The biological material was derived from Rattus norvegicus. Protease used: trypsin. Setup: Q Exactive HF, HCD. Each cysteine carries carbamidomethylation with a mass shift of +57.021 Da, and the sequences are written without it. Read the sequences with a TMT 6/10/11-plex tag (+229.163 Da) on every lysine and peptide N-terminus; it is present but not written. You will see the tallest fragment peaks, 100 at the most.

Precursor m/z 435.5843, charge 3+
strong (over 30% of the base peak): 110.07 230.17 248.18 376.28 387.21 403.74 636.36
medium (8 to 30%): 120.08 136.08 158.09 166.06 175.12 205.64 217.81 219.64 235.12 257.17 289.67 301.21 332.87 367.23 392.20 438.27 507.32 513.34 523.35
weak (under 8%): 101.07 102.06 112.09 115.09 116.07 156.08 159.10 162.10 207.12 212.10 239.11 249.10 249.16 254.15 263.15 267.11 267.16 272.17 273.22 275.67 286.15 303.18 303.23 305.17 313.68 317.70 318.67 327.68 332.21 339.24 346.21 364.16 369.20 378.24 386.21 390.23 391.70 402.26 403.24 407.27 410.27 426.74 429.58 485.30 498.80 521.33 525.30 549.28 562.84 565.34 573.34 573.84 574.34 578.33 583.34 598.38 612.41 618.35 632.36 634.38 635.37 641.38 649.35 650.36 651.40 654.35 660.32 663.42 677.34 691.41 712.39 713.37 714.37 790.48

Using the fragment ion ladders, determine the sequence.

In neutral form, the 3+ precursor at m/z 435.5843 has a mass of 1303.731 Da.

y ladder (C-terminus first), start = water + proton (19.018):
y1 376.28: +357.26 = K(+229.16)
y2 523.35: +147.07 = F
y3 651.40: +128.05 = Q
Whole peptide (MH+) minus the last y ion: 653.34 = residues not identified by this step

b ladder, starting at 1.007 for a proton, read from the N-terminus:
b1 301.21: +300.20 = A with the terminal +229.16
b2 438.27: +137.06 = H
b3 525.30: +87.03 = S
b4 654.35: +129.05 = E
What is left from the last b ion to MH+ less water: 632.38 = residues not identified by this step

Peptide match AHSEQFK; calc. mass 1303.729 Da.

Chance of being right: 99%
Fragment matches: 110.07 [Imm-H], 376.28 [y1], 230.17 [intact tag], 438.27 [b2], 523.35 [y2], 219.64 [b2 2+], 120.08 [Imm-F], 301.21 [b1], 634.38 [y3-NH3], 651.40 [y3], 101.07 [Imm-Q], 102.06 [Imm-E], 410.27 [a2], 654.35 [b4], 263.15 [b3 2+], 327.68 [b4 2+], 254.15 [b3-H2O 2+], 318.67 [b4-H2O 2+], 273.22 [a1], 391.70 [b5 2+], 429.58 [precursor-H2O 3+], 525.30 [b3]
Apparently also in the isolation window: HPNLVHK/3 at m/z 434.94, with 513.34 [y2], 578.33 [b3], 612.41 [y3], 691.41 [b4], 790.48 [b5]